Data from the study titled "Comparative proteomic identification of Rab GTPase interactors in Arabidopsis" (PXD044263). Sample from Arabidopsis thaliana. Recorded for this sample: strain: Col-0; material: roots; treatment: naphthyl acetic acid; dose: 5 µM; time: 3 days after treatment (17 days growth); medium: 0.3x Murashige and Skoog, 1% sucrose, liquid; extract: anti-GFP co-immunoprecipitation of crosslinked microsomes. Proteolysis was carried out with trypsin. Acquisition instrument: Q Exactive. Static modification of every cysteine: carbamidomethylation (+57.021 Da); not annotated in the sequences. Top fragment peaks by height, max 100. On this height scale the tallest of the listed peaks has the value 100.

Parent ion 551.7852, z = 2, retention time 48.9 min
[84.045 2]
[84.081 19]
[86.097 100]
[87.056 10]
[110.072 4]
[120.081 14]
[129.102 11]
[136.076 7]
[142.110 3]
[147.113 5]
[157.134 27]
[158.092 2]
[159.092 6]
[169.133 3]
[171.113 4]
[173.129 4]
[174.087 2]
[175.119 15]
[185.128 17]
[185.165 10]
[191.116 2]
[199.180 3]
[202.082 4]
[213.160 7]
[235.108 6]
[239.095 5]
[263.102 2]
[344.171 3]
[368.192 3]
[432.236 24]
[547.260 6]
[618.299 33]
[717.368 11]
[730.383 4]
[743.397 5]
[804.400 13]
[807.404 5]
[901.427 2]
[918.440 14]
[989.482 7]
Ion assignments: y1 (175.119) | y3 (432.236) | y4 (547.260) | y5 (618.299) | y6 (717.368) | y7 (804.400) | y8 (918.440) | y9 (989.482) | b2 (185.128) | y1-NH3 (158.092) | y2-NH3 (344.171) | b4-H2O (368.192) | a2 (157.134) | internal-VA (171.113) | internal-NS-CO (174.087) | internal-NS (202.082) | imm L/I (86.097) | imm N (87.056) | imm W (159.092)
Proposed peptide: LANSVADAWR
Probability correct: 99%
Competing matches: none
PTMs: none
Chemical formula: C48H75N15O15
Mass error: -0.8 ppm
Bond coverage: 8 of 9
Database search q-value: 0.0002
Organism: Arabidopsis thaliana
Precursor neutral mass: 1101.556 Da